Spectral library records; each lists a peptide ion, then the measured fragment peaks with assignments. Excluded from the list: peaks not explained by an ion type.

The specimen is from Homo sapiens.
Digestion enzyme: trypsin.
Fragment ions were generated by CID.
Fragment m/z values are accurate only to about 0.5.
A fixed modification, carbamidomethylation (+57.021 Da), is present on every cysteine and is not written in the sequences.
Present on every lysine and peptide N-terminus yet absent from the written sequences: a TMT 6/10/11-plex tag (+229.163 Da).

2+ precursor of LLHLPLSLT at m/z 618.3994
• 402.41 <80> b5²⁺
• 456.32 <36> b2
• 458.94 <437> b6²⁺
• 493.46 <597> b7-H2O²⁺
• 502.41 <245> b7²⁺
• 512.32 <29> y5-H2O
• 530.37 <293> y5
• 531.45 <34> y5 isotope
• 549.97 <1000> b8-H2O²⁺
• 558.92 <191> b8²⁺
• 593.35 <145> b3
• 594.39 <25> b3 isotope
• 609.51 <234> prec-H2O²⁺
• 643.31 <56> y6
• 678.47 <20> a4
• 706.49 <577> b4
• 707.53 <109> b4 isotope
• 916.60 <31> b6
Confidence: very high, 99%

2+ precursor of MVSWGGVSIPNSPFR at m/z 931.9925
• 361.20 <370> b1
• 460.24 <473> b2
• 547.24 <305> b3
• 717.28 <1000> y6
• 733.30 <285> b4
• 847.38 <280> b6
• 900.40 <368> y8-NH3
• 917.47 <867> y8
• 918.56 <583> y8 isotope
• 923.92 <296> prec-NH3²⁺
• 1016.43 <261> y9
• 1033.39 <232> b8
• 1128.58 <417> b9-H2O
• 1130.55 <278> y11
• 1146.60 <302> b9
Confidence: very high, 99%

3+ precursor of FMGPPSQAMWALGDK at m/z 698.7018
• 376.30 <128> y1
• 460.02 <26> y6²⁺
• 491.32 <238> y2
• 492.36 <57> y2 isotope
• 508.26 <40> b2
• 523.57 <140> b8²⁺
• 548.23 <607> y3
• 549.23 <190> y3 isotope
• 565.39 <65> b3
• 588.83 <46> b9²⁺
• 661.36 <146> y4
• 682.14 <311> b10²⁺
• 716.82 <25> y11²⁺
• 717.79 <1000> b11²⁺
• 732.42 <65> y5
• 733.43 <27> y5 isotope
• 918.50 <26> y6
• 1176.57 <52> b9
• 1177.65 <32> b9 isotope
Confidence: very high, 99%

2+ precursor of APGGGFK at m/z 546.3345
• 273.27 <212> a1
• 301.22 <455> b1
• 376.33 <71> y1
• 377.27 <11> y1 isotope
• 396.37 <104> y6²⁺
• 523.27 <25> y2
• 580.26 <22> y3
• 637.34 <52> y4
• 638.43 <11> y4 isotope
• 694.46 <56> y5
• 695.53 <14> y5 isotope
• 716.32 <27> b6
• 791.46 <1000> y6
• 792.50 <199> y6 isotope
Confidence: very high, 99%